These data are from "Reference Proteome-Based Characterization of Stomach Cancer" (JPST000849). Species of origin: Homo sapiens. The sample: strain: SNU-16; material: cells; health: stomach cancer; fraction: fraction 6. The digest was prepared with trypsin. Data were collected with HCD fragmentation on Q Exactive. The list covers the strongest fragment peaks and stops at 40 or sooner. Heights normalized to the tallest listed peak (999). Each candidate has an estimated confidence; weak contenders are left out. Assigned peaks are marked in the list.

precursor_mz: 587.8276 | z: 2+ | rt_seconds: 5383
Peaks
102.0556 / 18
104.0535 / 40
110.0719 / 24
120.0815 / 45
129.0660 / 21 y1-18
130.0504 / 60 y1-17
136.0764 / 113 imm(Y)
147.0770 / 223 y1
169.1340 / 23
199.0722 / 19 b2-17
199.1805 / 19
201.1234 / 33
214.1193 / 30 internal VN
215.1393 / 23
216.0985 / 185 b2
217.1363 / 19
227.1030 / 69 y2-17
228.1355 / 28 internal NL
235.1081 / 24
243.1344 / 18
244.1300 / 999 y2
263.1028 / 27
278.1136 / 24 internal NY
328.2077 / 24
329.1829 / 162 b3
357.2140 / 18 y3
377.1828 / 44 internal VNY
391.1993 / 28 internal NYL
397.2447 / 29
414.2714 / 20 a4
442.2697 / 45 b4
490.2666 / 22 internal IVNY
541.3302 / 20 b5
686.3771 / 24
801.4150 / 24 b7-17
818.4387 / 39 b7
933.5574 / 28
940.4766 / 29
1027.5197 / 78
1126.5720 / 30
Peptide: TNLIVNYLPQ (confidence 0.99)
Modified residues: none
Chemical formula: C54H87N13O16
Calculated monoisotopic mass: 1173.6394 Da
Share of listed intensity explained: 80%
Bond coverage: 7 of 9
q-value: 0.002
Termini: one end was not made by the enzyme
Stretches of unproven order: T1-N2, N6-Y7